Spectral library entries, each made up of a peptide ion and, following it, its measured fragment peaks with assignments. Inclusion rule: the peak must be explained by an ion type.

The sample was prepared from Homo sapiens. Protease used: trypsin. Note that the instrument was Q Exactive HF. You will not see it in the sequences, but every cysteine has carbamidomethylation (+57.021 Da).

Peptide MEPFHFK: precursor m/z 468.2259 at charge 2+
70.066	24	imm P
84.081	51	imm K-NH3
102.055	8	imm E
104.053	55	imm M
110.072	39	imm H
120.081	69	imm F
129.102	76	y1-H2O
130.086	35	y1-NH3
147.113	68	y1
233.095	100	a2
261.090	34	b2
285.135	21	int. FH
294.181	11	y2
338.184	30	y5(2+)
382.186	31	int. PFH
431.240	30	y3
529.259	9	int. PFHF
578.309	11	y4
675.360	58	y5
Confidence: secure

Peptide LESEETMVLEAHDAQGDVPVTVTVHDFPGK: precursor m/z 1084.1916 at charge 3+
243.134	22	b2
298.176	7	int. PVT
301.187	20	y3
330.166	6	b3
346.124	7	int. ESE
448.254	14	y4
563.283	8	y5
648.851	26	y12(2+)
700.341	19	y6
799.409	8	y7
900.457	25	y8
919.405	9	b8
928.407	6	b17(2+)
999.523	13	y9
1100.572	31	y10
1110.044	6	y21(2+)
1166.586	11	y22(2+)
1199.645	8	y11
1216.118	10	y23(2+)
1281.627	6	y24(2+)
1296.695	100	y12
1395.760	9	y13
1504.713	10	y28(2+)
1567.814	8	y15
1855.811	12	b17
1954.875	27	b18
Confidence: secure

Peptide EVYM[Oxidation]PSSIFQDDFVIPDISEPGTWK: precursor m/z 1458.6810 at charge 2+
229.119	3	b2
311.106	5	int. YM[Oxidation]
333.193	3	y2
374.170	8	b3-H2O
392.181	7	b3
521.206	10	b4-H2O
539.215	4	b4
570.305	5	y5-H2O
588.313	52	y5
660.335	5	int. PSSIFQ
699.341	3	y6-H2O
705.293	4	b6-H2O
717.354	4	y6
804.388	14	y7
905.411	4	b8-H2O
917.471	12	y8
923.417	4	b8
1111.536	6	y10-H2O
1129.551	100	y10
1242.637	26	y11
1341.704	8	y12
1488.771	7	y13
1603.802	6	y14
1718.827	6	y15
1846.878	4	y16
1993.959	13	y17
2378.145	6	y21
Confidence: secure

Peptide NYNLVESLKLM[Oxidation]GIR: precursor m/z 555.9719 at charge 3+
136.076	100	imm Y
175.119	20	y1
200.139	30	int. NL-CO
228.133	19	int. NL
250.118	95	a2
278.113	43	b2
327.201	15	int. NLV
428.261	11	y4-CH4SO
492.258	12	y4
531.804	21	y9(2+)
541.342	15	y5-CH4SO
581.334	25	y10(2+)
605.345	29	y5
637.883	16	y11(2+)
662.898	13	y12-CH4SO(2+)
669.439	13	y6-CH4SO
694.894	22	y12(2+)
733.432	24	y6
933.557	20	y8
998.594	16	y9-CH4SO
1062.598	32	y9
1161.660	16	y10
Confidence: secure